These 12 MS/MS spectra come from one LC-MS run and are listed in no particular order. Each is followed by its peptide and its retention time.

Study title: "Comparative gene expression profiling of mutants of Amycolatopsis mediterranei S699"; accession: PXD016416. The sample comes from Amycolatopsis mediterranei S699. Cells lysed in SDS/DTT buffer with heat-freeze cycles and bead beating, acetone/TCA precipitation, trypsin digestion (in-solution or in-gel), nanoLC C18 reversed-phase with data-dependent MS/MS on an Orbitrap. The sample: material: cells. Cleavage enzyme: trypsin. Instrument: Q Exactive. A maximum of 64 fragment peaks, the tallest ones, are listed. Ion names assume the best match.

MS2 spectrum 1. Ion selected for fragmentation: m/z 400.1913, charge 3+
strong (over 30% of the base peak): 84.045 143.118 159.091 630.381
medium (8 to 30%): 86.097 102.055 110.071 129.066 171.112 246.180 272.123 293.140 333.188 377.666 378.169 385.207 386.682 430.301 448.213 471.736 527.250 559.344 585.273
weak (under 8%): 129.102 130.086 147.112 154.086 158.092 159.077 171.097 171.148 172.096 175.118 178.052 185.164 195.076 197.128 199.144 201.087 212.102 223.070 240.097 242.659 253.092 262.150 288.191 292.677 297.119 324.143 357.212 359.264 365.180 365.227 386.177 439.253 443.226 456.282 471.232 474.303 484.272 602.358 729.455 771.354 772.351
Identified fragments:
y1 +R 175.12
y2 +S 262.15
y3 +A 333.19
y4 +D 448.21
y5 +H 585.27
y5++ 293.14
y6 +W 771.35
y6++ 386.18
y8++ +GL 471.23
y1-NH3 158.09
y6-NH3++ 377.67
b2-H2O 240.10
b3-H2O 297.12
a1 102.06
imm E-H2O 84.05
imm L/I 86.10
imm H 110.07
imm W 159.09
Proposed sequence: EQGLWHDASR - confident
Likely interfering peptide: AVAEALVK/2 at m/z 400.75, with y1 147.11, b2 171.11, y2 246.18, y3 359.26, y4 430.30, y5 559.34, y6 630.38
tR = 29.8 min

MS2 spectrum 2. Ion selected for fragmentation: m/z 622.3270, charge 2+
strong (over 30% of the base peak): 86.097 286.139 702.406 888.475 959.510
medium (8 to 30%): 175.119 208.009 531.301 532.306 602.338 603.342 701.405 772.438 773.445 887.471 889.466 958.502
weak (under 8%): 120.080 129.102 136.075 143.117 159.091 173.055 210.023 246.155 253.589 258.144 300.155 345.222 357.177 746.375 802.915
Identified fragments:
y1 +R 175.12
y2 +A 246.16
y3 +V 345.22
y4 +W 531.30
y5 +A 602.34
y6 +V 701.41
y7 +A 772.44
y8 +D 887.47
y9 +A 958.50
b2 +DG 173.06
b3 +L 286.14
b4 +A 357.18
a3 258.14
int LAD 300.16
imm L/I 86.10
imm W 159.09
Proposed sequence: DGLADAVAWVAR - confident
tR = 57.5 min

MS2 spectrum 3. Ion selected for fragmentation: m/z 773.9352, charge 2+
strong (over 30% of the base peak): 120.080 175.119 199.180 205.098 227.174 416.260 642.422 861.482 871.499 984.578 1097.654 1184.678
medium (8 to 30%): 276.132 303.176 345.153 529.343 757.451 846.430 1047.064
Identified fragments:
y1 +R 175.12
y2 +Q 303.18
y3 +L 416.26
y4 +L 529.34
y5 +L 642.42
y6 +D 757.45
y7 +N 871.50
y8 +L 984.58
y9 +L 1097.65
y10 +S 1184.68
b2 +FG 205.10
b3 +A 276.13
b4-H2O 345.15
int LL-CO 199.18
int LL 227.17
imm F 120.08
Proposed sequence: FGASSLLNDLLLQR - confident
tR = 55.9 min

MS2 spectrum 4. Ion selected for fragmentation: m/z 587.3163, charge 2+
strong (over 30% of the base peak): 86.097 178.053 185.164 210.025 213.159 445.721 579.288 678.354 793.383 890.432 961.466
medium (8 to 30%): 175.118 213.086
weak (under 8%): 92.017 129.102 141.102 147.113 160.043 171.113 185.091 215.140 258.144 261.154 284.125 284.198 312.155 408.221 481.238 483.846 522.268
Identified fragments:
y1 +K 147.11
y3 +GG 261.15
y4 +F 408.22
y6 +GG 522.27
y7 +G 579.29
y8 +V 678.35
y9 +D 793.38
y10 +P 890.43
y10++ 445.72
y11 +A 961.47
y11++ 481.24
b2 +VI 213.16
b3 +A 284.20
y1-H2O 129.10
a2 185.16
int PD-CO 185.09
int PD 213.09
int APD 284.13
int PDV 312.16
imm L/I 86.10
Proposed sequence: VIAPDVGGGFGGK - confident
tR = 37.2 min

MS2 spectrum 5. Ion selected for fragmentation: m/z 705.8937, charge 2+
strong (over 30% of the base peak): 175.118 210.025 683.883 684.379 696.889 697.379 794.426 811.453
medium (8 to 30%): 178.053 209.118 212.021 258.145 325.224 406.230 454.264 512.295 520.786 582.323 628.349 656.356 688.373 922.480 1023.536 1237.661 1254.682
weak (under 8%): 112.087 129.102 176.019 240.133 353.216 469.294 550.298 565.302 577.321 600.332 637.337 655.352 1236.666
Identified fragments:
y1 +R 175.12
y7 811.45
y7++ 406.23
y9++ +TQ 520.79
y10++ +L 577.32
y11 +T 1254.68
y12++ +G 656.36
b3 +VGT 258.15
b6 +LTQ 600.33
b7 +P 697.38
b12 1236.67
y4-NH3 512.30
y7-NH3 794.43
y8-NH3 922.48
y9-NH3 1023.54
y11-NH3 1237.66
b3-H2O 240.13
b4-H2O 353.22
b5-H2O 454.26
b6-H2O 582.32
a2 129.10
precursor-H2O++ 696.89
int PGQPTR 637.34
imm R-NH3 112.09
Proposed sequence: VGTLTQPGQPTRR - confident
tR = 32.3 min

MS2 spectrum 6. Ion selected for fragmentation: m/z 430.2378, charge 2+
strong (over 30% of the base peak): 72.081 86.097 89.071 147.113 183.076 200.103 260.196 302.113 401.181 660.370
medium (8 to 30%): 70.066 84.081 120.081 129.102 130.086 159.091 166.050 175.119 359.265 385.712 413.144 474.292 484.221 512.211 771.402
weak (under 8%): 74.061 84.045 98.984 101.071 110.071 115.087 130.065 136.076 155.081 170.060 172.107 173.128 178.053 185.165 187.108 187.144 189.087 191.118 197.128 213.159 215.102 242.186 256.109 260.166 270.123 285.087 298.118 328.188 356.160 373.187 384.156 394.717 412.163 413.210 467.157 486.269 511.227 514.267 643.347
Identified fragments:
y1 +K 147.11
y2 +I 260.20
y3 +V 359.27
y4 +D 474.29
y5 +W 660.37
y6++ +Q 394.72
b2 +AQ 200.10
y1-H2O 129.10
y1-NH3 130.09
y2-H2O 242.19
y5-NH3 643.35
y6-NH3 771.40
y6-H2O++ 385.71
b2-NH3 183.08
a2 172.11
int VI-CO 185.17
int DV-CO 187.11
int VI 213.16
int DV 215.10
int WD 302.11
int DVI 328.19
int WDV 401.18
int WDVI 514.27
imm V 72.08
imm Q-NH3 84.05
imm K-NH3 84.08
imm L/I 86.10
imm Q 101.07
imm W 159.09
Proposed sequence: AQWDVIK - confident
tR = 36.9 min

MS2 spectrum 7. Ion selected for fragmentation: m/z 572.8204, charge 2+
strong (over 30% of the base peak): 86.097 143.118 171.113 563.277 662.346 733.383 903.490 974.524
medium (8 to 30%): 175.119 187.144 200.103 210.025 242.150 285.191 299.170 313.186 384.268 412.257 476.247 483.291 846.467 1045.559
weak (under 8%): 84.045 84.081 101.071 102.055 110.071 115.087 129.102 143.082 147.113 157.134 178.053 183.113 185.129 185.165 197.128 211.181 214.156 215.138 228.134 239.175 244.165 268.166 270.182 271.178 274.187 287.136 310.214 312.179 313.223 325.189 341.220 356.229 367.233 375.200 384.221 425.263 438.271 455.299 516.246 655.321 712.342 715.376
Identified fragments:
y1 +R 175.12
y3 +AE 375.20
y4 +T 476.25
y5 +S 563.28
y6 +V 662.35
y7 +A 733.38
y8 +L 846.47
y9 +G 903.49
y10 +A 974.52
y11 +A 1045.56
b2 +VA 171.11
b3 +A 242.15
b4 +G 299.17
b5 +L 412.26
b6 +A 483.29
y2-NH3 287.14
y7-H2O 715.38
a2 143.12
a3 214.16
a4 271.18
a6 455.30
int AA-CO 115.09
int AA 143.08
int LA-CO 157.13
int LA 185.13
int AAG 200.10
int AAGL 313.19
int GLAV 341.22
imm E-H2O 84.05
imm L/I 86.10
imm E 102.06
Proposed sequence: VAAGLAVSTAER - confident
tR = 31.5 min

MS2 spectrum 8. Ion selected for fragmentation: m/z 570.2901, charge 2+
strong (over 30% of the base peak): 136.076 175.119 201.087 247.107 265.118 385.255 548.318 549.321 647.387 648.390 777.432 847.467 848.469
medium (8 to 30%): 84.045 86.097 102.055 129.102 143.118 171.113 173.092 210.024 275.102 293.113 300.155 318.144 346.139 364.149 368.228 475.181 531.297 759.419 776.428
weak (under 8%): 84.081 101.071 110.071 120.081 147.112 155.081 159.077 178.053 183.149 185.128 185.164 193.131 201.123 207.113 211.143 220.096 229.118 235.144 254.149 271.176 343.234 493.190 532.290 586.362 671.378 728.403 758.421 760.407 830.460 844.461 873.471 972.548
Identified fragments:
y1 +R 175.12
y3 +PL 385.26
y4 +Y 548.32
y5 +V 647.39
y6 +E 776.43
y7 +A 847.47
b2 +EY 293.11
b3 +A 364.15
b4 +E 493.19
y2-NH3 271.18
y3-NH3 368.23
y4-NH3 531.30
y6-H2O 758.42
b2-H2O 275.10
b3-H2O 346.14
b4-H2O 475.18
a1 102.06
a2 265.12
int AE-CO 173.09
int PL-CO 183.15
int AE 201.09
int EV-CO 201.12
int PL 211.14
int EV 229.12
int AEV 300.16
imm E-H2O 84.05
imm L/I 86.10
imm Y 136.08
Proposed sequence: EYAEVYPLR - confident
tR = 38.2 min

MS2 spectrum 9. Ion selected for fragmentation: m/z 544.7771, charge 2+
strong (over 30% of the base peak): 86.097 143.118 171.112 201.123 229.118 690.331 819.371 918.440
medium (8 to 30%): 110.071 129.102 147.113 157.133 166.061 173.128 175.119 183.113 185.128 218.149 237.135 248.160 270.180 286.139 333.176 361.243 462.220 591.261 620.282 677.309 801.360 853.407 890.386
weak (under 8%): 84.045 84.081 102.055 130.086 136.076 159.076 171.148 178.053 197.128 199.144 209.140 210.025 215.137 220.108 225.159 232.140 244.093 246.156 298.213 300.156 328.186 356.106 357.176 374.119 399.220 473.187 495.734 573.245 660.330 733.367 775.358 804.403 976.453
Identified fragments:
y1 +K 147.11
y2 +A 218.15
y3 +D 333.18
y4 +E 462.22
y5 +E 591.26
y6 +V 690.33
y7 +E 819.37
y8 +V 918.44
b2 +AV 171.11
b3 +V 270.18
b4 +E 399.22
y1-H2O 129.10
y1-NH3 130.09
y2-NH3 201.12
y5-H2O 573.25
y7-H2O 801.36
a2 143.12
int VV-CO 171.15
int VV 199.14
int VE 229.12
int VVE 328.19
int EED-H2O 356.11
int EED 374.12
int VEED 473.19
imm E-H2O 84.05
imm K-NH3 84.08
imm E 102.06
Proposed sequence: AVVEVEEDAK - confident
tR = 33.4 min

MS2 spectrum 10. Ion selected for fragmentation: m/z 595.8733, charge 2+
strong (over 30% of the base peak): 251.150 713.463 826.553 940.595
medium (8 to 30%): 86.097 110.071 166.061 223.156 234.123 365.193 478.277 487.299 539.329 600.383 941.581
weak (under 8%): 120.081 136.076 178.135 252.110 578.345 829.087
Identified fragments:
y5 487.30
y6 +L 600.38
y7 +L 713.46
y8 +L 826.55
y9 +N 940.60
y10++ +H 539.33
b2 +LH 251.15
b3 +N 365.19
b4 +L 478.28
a2 223.16
int HN 252.11
imm L/I 86.10
imm H 110.07
Proposed sequence: LHNLLLALAGR - confident
tR = 48.2 min

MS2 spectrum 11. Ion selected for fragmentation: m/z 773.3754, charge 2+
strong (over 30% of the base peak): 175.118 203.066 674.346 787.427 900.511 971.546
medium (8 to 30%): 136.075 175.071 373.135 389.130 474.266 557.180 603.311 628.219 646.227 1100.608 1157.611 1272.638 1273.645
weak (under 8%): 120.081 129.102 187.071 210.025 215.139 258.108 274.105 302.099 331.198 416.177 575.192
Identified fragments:
y1 +R 175.12
y4 +ALD 474.27
y5 +E 603.31
y6 +A 674.35
y7 +L 787.43
y8 +I 900.51
y9 +A 971.55
y11 +GE 1157.61
y12 +D 1272.64
b2 +SD 203.07
b3 +A 274.11
b4 +D 389.13
b6 +GE 575.19
b7 +A 646.23
b6-H2O 557.18
b7-H2O 628.22
a2 175.07
int DA 187.07
int GEA 258.11
int DAD 302.10
int ADGE 373.14
y12 13C 1273.65
Proposed sequence: SDADGEAILAEALDR - confident
tR = 55.7 min

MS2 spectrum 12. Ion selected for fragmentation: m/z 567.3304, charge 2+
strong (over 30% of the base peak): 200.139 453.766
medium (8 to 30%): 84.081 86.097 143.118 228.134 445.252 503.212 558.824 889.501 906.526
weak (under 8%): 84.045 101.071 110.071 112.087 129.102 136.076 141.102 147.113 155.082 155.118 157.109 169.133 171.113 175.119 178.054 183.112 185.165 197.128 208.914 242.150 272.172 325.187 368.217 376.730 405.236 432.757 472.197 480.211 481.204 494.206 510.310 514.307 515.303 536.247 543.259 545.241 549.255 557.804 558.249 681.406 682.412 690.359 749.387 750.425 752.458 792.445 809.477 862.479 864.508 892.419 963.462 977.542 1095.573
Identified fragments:
y1 +R 175.12
y2 +P 272.17
y6 752.46
y6++ 376.73
y7 +G 809.48
y7++ 405.24
y8 +P 906.53
y8++ 453.77
y9++ +L 510.31
b2 +NL 228.13
b3 +P 325.19
y1-H2O 157.11
y6-NH3++ 368.22
y7-NH3 792.45
y8-NH3 889.50
y8-NH3++ 445.25
a2 200.14
int PG 155.08
int PV-CO 169.13
int PV 197.13
imm Q-NH3 84.05
imm L/I 86.10
imm Q 101.07
imm R-NH3 112.09
Proposed sequence: NLPGPVQRPR - confident
tR = 27.8 min